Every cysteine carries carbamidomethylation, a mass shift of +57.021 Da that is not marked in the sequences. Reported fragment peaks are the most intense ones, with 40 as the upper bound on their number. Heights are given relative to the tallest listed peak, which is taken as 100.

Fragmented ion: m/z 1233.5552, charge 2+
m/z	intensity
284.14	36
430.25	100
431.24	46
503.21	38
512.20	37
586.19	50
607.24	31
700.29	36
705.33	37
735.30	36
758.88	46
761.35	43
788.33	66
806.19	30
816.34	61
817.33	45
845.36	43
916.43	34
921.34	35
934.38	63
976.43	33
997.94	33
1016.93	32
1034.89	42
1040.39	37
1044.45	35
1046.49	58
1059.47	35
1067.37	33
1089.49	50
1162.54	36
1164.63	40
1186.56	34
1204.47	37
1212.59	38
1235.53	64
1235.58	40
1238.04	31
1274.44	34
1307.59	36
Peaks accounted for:
430.25 → y(3) +PWK
788.33 → b(7)
845.36 → b(8) +G
1059.47 → b(10) +DV
1307.59 → b(12) +TF
Best match: ENIDTSQGDVTFAGDGQEATPWK, 60%
Measured neutral mass: 2465.096 Da

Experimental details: The sample derives from Homo sapiens. Recorded for this sample: material: esophagogastric junction tissue. Protease for the digest: trypsin. Mass spectrometer used: autoflex.